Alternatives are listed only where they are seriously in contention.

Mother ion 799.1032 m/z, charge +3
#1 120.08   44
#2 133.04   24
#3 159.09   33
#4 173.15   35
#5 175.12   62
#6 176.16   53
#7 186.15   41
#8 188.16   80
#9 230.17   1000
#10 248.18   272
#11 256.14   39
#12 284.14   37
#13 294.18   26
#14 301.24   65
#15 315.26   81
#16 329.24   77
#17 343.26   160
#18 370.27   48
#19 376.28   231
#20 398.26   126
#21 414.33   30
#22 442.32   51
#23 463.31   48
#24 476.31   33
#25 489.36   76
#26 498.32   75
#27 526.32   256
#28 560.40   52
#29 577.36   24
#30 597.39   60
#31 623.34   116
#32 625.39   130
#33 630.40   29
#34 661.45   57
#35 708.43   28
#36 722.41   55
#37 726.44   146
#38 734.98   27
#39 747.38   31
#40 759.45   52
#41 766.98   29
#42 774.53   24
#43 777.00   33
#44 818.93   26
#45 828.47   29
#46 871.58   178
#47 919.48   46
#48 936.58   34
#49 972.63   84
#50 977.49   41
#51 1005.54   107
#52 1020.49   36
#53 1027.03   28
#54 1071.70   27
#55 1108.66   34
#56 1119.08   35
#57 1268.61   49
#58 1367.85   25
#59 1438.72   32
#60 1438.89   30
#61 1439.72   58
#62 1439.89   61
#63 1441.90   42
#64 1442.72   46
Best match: (tmt)-LVSTEC(cam)LTTRPWVC(cam)SK(tmt) [0.99]
Modified residues: a TMT 6/10/11-plex tag on the N-terminus, carbamidomethylation on C6, carbamidomethylation on C14 and a TMT 6/10/11-plex tag on K16; Monoisotopic mass: 2394.2805 Da; Intensity explained: 43%; Bonds covered: 10 of 15; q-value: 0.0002; Source protein: C-type lectin domain family 2 member L (Clec2l, P0C7M9); Location: 192-207; Precursor neutral mass: 2394.288 Da
Marked peaks: immonium C(cam) 133.04, immonium W 159.09, cleaved tag 230.17, a1 315.26, b1 343.26, y1 376.28, a2 414.33, b2 442.32, y2 463.31, y3 623.34, b4 630.40, y4 722.41, b5 759.45, y11++ 818.93, b6 919.48, y14++ 977.49, y6 1005.54, y15++ 1027.03

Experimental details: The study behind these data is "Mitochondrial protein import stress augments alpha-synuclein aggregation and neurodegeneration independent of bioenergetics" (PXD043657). The sample is from Mus musculus. Mouse model of Parkinson disease expressing A53T alpha-synuclein was compared with the same model carrying a mild mitochondrial protein import clogger (Ant1 mutant). Detergent-insoluble fractions of spinal cord were analysed by TMT proteomics to find co-aggregating mitochondrial proteins. Experimental condition: material: spinal cord, Triton X-100 insoluble fraction; extract: 0.5% Triton X-100 insoluble fraction. The digesting enzyme was trypsin. Instrument used: Orbitrap Fusion Lumos.